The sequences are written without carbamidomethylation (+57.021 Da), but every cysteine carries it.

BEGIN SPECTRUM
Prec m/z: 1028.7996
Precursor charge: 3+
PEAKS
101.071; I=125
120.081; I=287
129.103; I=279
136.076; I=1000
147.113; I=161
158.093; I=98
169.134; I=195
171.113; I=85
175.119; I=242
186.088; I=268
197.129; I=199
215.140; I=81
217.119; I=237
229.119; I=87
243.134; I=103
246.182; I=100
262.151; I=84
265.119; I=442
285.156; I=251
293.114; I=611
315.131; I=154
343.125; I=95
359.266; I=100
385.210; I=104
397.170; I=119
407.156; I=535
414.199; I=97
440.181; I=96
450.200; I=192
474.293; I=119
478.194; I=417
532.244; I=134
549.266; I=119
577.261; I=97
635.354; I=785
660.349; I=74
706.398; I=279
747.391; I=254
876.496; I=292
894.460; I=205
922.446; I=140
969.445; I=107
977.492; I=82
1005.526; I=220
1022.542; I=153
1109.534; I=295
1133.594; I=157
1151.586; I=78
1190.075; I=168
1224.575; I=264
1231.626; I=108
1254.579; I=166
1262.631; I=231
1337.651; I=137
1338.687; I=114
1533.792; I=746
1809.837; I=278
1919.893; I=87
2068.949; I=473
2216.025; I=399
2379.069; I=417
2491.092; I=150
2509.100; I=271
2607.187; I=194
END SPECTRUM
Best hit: YENAVEYFMQNTAENEEKFSGEDIVK [confident, 99%]
Modified residues: none; Precursor error: +2.1 ppm; Explained intensity: 64%; Backbone bonds with an ion: 18 of 25; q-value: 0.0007
Peak labels:
ion	m/z
imm Q	101.071
imm F	120.081
y1-H2O	129.103
imm Y	136.076
y1	147.113
NA-CO internal	158.093
AV internal	171.113
NA internal	186.088
VE internal	229.119
y2	246.182
a2	265.119
NAV internal	285.156
b2	293.114
ENA internal	315.131
y3	359.266
b3	407.156
ENAV internal	414.199
EYF internal	440.181
a4	450.200
y4	474.293
b4	478.194
a5	549.266
b5	577.261
y6	660.349
y7	747.391
y8	894.460
y17++	969.445
y9-NH3	1005.526
y9	1022.542
y10-H2O	1133.594
y10	1151.586
y21++	1254.579
y11-H2O	1262.631
y16	1809.837
y17-H2O	1919.893
y18	2068.949
y19	2216.025
y20	2379.069
y21-NH3	2491.092
y22	2607.187

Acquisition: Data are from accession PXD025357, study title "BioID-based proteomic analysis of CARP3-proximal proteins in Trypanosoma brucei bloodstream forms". Species: Trypanosoma brucei. Conditions of this sample: material: cells; time: bloodstream form. The proteins had been digested by trypsin. Instrument | Q Exactive. Peaks come from MaxQuant's processed lists, in which most multiply charged fragments are given as 1+.